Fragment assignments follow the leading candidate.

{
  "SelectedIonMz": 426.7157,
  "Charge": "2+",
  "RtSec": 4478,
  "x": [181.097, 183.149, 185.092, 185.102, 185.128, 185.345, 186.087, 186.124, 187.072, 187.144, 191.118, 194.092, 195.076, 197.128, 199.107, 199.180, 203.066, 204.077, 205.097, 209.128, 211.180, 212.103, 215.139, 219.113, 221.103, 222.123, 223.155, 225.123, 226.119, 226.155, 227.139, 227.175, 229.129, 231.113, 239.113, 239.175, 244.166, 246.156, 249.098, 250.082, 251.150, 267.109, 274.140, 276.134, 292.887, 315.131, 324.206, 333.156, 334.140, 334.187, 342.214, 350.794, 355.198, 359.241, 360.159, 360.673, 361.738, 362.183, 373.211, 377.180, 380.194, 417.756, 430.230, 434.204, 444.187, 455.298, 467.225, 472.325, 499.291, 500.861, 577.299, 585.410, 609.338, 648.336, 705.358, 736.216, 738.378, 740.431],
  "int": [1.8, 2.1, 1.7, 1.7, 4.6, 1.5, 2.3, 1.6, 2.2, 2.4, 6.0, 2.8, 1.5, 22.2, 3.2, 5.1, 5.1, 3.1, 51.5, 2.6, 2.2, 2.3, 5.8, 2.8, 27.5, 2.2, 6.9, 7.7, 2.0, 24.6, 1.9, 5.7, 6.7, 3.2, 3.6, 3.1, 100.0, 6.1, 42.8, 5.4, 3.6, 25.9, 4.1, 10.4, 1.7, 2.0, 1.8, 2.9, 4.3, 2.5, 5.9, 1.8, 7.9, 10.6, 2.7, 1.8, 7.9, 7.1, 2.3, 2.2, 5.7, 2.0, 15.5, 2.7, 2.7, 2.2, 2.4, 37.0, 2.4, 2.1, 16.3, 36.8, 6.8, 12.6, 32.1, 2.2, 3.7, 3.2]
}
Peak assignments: 244.166 [y2]; 205.097 [b2]; 705.358 [y7]; 226.155 [y2-H2O]; 577.299 [y5]; 430.230 [y4]; 648.336 [y6]; 276.134 [b3]; 355.198 [y3-H2O]; 334.140 [int. FGE]; 333.156 [int. GAFG]; 373.211 [y3]; 227.139 [y2-NH3]
Possible peptides:
1. FGAFGEPK, probability 0.99
Elemental formula: C41H57N9O11 | Mass error: -1.1 ppm | Share of listed intensity explained: 41% | Bonds covered: 6 of 7 | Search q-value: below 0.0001 | Protein match: Chlorophyllide reductase, BchY subunit (bchY, Q8KBG1) | Neutral mass: 851.417 Da | Residues whose order the peaks leave open: P7-K8
Another precursor seems to contribute: EHILLAR [z=2] - 246.156 [y2]; 267.109 [b2]; 359.241 [y3]; 380.194 [b3]; 472.325 [y4]; 585.410 [y5]

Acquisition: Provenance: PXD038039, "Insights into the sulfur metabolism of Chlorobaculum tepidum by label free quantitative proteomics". Organism: Chlorobaculum tepidum TLS. The sample: material: whole cell lysate; time: 40 hours post incubation. Proteins were cut into peptides with trypsin. Acquired with HCD fragmentation.